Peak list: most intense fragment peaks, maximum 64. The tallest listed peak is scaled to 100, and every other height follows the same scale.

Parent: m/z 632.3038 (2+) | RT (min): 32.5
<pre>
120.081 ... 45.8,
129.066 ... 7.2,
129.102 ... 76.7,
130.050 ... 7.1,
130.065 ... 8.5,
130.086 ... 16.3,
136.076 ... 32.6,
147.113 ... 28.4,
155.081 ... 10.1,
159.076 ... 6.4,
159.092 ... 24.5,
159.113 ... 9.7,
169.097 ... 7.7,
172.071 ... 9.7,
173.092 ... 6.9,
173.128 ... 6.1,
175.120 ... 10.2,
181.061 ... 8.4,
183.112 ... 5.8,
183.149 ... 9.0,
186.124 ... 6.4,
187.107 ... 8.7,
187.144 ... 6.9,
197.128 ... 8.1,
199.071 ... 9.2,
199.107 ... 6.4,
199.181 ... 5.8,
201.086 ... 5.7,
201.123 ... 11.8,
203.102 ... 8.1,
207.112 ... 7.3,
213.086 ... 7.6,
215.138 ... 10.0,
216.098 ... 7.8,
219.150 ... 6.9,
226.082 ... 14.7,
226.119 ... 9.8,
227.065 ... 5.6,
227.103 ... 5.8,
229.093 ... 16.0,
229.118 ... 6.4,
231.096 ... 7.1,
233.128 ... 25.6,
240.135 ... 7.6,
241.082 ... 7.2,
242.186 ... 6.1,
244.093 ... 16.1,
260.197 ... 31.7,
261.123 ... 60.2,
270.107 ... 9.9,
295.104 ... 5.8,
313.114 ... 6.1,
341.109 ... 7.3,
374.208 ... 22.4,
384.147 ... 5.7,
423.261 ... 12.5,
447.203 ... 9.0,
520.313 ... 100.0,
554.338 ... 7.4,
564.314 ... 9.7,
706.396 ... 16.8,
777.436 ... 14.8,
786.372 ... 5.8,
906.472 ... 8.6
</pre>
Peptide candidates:
1. GGNEEAWPYIK | 99%
Modifications: none
Formula: C58H82N14O18
Share of listed intensity explained: 46%
Bonds covered: 8 of 10
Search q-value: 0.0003
Measured neutral mass: 1262.593 Da
Termini: one end was not made by the enzyme
Peak identities:
- 129.102: y1-H2O
- 130.086: y1-NH3
- 136.076: Imm-Y
- 147.113: y1
- 159.092: Imm-W
- 229.093: b3
- 242.186: y2-H2O
- 260.197: y2
- 341.109: b4-NH3
- 374.208: int. PYI
- 423.261: y3
- 447.203: int. WPY
- 520.313: y4
- 706.396: y5
- 777.436: y6
- 906.472: y7

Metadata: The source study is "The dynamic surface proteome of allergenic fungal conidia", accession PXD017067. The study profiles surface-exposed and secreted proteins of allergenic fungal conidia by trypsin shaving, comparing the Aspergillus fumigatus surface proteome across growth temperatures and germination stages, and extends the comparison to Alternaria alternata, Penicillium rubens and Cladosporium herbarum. Sample conditions: organism: Alternaria alternata; material: resting conidia. Enzymatic digestion was performed using trypsin. For these measurements the instrument was Q Exactive.